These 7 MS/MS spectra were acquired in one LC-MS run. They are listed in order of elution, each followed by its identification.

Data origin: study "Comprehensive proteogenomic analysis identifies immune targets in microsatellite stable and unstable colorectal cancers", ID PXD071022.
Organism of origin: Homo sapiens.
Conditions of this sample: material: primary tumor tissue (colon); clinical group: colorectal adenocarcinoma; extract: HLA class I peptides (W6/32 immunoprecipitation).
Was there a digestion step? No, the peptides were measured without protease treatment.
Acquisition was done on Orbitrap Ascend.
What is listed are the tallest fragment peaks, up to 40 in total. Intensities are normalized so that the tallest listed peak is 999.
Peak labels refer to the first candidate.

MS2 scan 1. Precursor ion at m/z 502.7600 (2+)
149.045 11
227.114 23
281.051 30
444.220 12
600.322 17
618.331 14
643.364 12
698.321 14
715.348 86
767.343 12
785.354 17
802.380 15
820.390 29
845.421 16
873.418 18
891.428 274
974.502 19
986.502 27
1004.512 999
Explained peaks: 444.220 [b4]; 600.322 [b5]; 715.348 [b6]; 802.380 [b7]; 873.418 [b8]; 227.114 [b2-NH3]; 698.321 [b6-NH3]; 785.354 [b7-NH3]; 845.421 [a8]; 1004.512 [precursor]
Best hit: SRAERDSAL (prob. 85%); alternatively SREARDSLA (prob. 5%)
Calculated mass: 1003.5047 Da
Matched intensity: 74%
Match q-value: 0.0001
Organism: Homo sapiens
Order not shown by the fragments: S1-E4

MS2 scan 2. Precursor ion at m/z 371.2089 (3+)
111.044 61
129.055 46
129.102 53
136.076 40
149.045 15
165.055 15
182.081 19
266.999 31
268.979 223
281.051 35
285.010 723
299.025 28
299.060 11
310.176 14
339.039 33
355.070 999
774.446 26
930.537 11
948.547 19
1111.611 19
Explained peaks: 182.081 [y1]; 310.176 [y2]; 930.537 [b8]; 1111.611 [precursor]; 136.076 [Imm-Y]
Best hit: RKTSETVKY (prob. 90%)
Calculated mass: 1110.6033 Da
Matched intensity: 4%
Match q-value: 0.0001
Organism: Homo sapiens
Order not shown by the fragments: R1-V7

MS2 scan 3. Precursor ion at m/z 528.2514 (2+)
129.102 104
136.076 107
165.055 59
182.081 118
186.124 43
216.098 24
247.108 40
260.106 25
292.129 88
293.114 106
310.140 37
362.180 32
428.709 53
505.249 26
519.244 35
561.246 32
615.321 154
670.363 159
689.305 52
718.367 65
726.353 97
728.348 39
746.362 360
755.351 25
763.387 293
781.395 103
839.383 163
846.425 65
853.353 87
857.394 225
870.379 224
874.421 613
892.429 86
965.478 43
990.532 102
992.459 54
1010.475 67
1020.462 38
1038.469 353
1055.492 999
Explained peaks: 182.081 [y1]; 310.140 [y2]; 870.379 [y7]; 186.124 [b2]; 615.321 [b6]; 746.362 [b7]; 874.421 [b8]; 292.129 [y2-H2O]; 293.114 [y2-NH3]; 853.353 [y7-NH3]; 728.348 [b7-H2O]; 857.394 [b8-NH3]; 428.709 [b8-H2O++]; 718.367 [a7]; 846.425 [a8]; 519.244 [precursor-H2O++]; 1055.492 [precursor]; 260.106 [internal MQ]; 136.076 [Imm-Y]
Best hit: GKSRGEMQY (prob. 99%)
Calculated mass: 1054.4866 Da
Matched intensity: 64%
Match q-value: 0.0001
Organism: Homo sapiens
Order not shown by the fragments: G1-K2, S3-E6

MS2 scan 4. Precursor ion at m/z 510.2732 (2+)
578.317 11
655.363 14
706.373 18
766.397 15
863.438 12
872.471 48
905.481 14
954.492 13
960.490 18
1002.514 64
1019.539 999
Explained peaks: 863.438 [y8]; 655.363 [b6]; 766.397 [b7-NH3]; 1019.539 [precursor]
Best hit: RASPSRQAF (prob. 90%)
Calculated mass: 1018.5308 Da
Matched intensity: 85%
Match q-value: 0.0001
Organism: Homo sapiens
Order not shown by the fragments: A2-R6, Q7-F9

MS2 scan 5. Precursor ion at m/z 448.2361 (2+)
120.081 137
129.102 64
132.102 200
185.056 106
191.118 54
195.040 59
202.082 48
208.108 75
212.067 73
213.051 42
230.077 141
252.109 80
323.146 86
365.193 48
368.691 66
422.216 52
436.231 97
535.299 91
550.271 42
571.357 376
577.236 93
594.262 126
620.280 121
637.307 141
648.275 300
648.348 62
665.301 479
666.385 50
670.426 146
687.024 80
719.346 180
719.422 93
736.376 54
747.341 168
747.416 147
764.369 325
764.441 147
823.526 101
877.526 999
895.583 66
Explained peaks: 132.102 [y1]; 230.077 [b2]; 594.262 [b5]; 665.301 [b6]; 764.369 [b7]; 212.067 [b2-H2O]; 213.051 [b2-NH3]; 577.236 [b5-NH3]; 648.275 [b6-NH3]; 747.341 [b7-NH3]; 202.082 [a2]; 637.307 [a6]; 736.376 [a7]; 323.146 [internal NHA]; 365.193 [internal LNH]; 422.216 [internal NHAV]; 436.231 [internal LNHA]
Best hit: DNLNHAVL (prob. 98%)
Calculated mass: 894.4559 Da
Matched intensity: 43%
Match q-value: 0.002
Organism: Homo sapiens
Order not shown by the fragments: D1-N2, L3-H5

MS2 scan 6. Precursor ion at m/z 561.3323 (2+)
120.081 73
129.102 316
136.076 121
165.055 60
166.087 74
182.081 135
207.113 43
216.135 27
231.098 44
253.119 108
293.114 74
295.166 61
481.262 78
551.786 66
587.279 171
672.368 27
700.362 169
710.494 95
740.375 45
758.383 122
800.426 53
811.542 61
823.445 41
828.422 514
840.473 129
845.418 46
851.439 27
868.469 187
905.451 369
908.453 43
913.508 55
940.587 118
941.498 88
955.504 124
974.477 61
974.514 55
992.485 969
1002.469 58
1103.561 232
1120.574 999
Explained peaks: 182.081 [y1]; 710.494 [b6]; 811.542 [b7]; 940.587 [b8]; 293.114 [y2-H2O]; 136.076 [Imm-Y]
Best hit: KKLNLLTEY (prob. 90%)
Calculated mass: 1120.6492 Da
Matched intensity: 10%
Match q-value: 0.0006
Organism: Homo sapiens
Order not shown by the fragments: K1-L6
Likely interfering peptide: KSFSRYVSF/2 at m/z 560.79, with 166.087 [y1]; 216.135 [b2]; 253.119 [y2]; 758.383 [y6]; 868.469 [b7]; 905.451 [y7]; 955.504 [b8]; 992.485 [y8]

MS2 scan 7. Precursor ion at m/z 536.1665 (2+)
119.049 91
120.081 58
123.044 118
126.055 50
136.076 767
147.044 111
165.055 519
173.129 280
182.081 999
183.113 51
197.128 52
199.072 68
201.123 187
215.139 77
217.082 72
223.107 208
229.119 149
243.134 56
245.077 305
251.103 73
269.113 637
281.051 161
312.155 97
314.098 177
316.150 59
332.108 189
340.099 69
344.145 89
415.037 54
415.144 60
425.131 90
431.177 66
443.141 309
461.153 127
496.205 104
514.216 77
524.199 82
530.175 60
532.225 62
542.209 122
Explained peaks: 340.099 [y3]; 199.072 [b2]; 314.098 [b3]; 530.175 [b5]
Best hit: [-17.0265]-QSDSESDCSM (prob. 85%); alternatively another sequence or form (prob. 15%)
Calculated mass: 1070.3169 Da
Matched intensity: 5%
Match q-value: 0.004
Organism: Homo sapiens
Order not shown by the fragments: Q1-S2, S4-E5, S6-D7, C8-M10